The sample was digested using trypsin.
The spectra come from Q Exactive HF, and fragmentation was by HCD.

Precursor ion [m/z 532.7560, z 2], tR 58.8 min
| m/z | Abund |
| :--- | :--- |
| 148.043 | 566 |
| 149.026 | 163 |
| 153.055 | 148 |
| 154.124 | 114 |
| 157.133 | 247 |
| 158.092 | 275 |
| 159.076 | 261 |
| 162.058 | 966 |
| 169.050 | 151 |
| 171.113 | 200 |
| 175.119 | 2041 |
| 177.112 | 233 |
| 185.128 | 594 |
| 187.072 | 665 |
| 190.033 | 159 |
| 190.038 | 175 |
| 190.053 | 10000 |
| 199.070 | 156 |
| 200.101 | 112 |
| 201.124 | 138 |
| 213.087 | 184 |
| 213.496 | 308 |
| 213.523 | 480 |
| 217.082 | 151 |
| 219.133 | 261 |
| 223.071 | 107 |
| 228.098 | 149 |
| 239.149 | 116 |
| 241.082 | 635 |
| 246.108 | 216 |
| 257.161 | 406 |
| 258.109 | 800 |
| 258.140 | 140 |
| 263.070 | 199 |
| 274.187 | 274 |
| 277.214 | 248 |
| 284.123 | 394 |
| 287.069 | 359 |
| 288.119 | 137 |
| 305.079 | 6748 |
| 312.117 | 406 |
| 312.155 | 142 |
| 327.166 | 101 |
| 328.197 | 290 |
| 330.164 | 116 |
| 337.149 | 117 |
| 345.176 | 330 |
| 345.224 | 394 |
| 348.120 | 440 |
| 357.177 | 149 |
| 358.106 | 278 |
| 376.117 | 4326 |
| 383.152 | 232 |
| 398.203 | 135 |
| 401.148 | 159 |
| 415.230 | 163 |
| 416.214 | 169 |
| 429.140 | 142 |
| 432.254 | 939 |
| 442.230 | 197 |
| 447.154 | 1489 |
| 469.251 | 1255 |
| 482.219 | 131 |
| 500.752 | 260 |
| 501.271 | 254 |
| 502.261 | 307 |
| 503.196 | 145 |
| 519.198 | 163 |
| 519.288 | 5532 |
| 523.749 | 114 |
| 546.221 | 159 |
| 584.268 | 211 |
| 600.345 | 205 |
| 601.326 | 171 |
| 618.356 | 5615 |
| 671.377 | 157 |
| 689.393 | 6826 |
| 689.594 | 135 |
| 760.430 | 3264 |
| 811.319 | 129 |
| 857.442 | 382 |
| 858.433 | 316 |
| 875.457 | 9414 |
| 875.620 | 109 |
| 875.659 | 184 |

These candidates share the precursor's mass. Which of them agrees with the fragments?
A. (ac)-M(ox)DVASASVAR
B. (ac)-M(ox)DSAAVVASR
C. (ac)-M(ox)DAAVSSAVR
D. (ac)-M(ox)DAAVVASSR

Answer: C, (ac)-M(ox)DAAVSSAVR. b and y ion matches: 7 for A, 6 for B, 14 for C and 11 for D.

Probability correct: 99%
Fragment assignments: y1-NH3 158.092, internal-SA 159.076, a1 162.058, internal-AV 171.113, y1 175.119, internal-DA 187.072, b1 190.053, internal-SSA-H2O 228.098, b2-CH4SO 241.082, internal-SSA 246.108, y2-NH3 257.161, internal-DAA 258.109, y2 274.187, b2-H2O 287.069, b2 305.079, b3-CH4SO 312.117, y3-NH3 328.197, internal-AVSS 345.176, y3 345.224, a3 348.120, internal-DAAV 357.177, b3-H2O 358.106, b3 376.117, y4-NH3 415.230, b4-H2O 429.140, y4 432.254, b4 447.154, precursor-CH4SO^2+ 500.752, y5-NH3 502.261, y5 519.288, precursor-H2O^2+ 523.749, b5 546.221, y6-H2O 600.345, y6-NH3 601.326, y6 618.356, y7-H2O 671.377, y7 689.393, y8 760.430, y9-H2O 857.442, y9-NH3 858.433, y9 875.457